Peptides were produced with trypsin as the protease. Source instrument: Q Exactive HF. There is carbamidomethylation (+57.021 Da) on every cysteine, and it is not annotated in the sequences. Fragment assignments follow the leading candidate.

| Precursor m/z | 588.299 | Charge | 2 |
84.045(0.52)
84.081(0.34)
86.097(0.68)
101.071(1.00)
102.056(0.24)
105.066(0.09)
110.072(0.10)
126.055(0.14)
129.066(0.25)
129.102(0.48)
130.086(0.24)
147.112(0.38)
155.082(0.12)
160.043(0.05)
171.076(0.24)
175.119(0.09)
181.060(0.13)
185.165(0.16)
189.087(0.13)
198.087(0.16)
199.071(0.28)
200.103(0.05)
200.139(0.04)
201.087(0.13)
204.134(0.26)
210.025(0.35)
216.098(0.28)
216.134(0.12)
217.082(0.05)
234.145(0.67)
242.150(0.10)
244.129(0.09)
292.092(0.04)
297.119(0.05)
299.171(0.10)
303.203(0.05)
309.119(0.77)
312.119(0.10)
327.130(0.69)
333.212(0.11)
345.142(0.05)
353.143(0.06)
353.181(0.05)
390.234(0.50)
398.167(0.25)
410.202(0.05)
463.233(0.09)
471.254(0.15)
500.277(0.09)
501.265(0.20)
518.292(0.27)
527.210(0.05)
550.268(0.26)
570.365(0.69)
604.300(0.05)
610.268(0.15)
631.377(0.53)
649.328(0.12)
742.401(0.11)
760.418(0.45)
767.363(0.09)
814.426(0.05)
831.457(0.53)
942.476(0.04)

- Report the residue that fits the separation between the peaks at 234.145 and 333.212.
  A residue mass of 99.068, that of valine (V), matches the observed gap of 99.067.

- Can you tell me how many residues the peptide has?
  Length: 11 residues.

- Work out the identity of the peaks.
  84.045 E-18 immonium, 84.081 K-17 immonium, 86.097 L/I immonium, 101.071 Q immonium, 102.056 a1, 129.102 y1-18, 130.086 y1-17, 147.112 y1, 189.087 a2, 198.087 int(SQ-18), 199.071 b2-18, 200.103 int(QA), 201.087 int(AE), 216.098 int(SQ), 216.134 y2-18, 217.082 b2, 234.145 y2, 242.150 int(LQ), 244.129 int(GVS), 299.171 int(LQG), 327.130 b3-18, 333.212 y3, 345.142 b3, 390.234 y4, 398.167 b4-18, 471.254 y9-18^2+, 500.277 y5-18, 501.265 y5-17, 518.292 y5, 527.210 b5-18, 631.377 y6, 742.401 y7-18, 760.418 y7, 814.426 y8-17, 831.457 y8

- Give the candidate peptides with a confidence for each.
  ESQAELQGVSK (99%)

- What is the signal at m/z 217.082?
  m/z 217.082 = b2; the first 2 residues (ES), charge 1+.

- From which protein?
  MAR-binding filament-like protein 1-1 (LOC100812554, I1LRE3), residues 509 to 519.

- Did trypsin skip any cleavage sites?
  There are none.

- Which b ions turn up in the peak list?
  b2 and b3.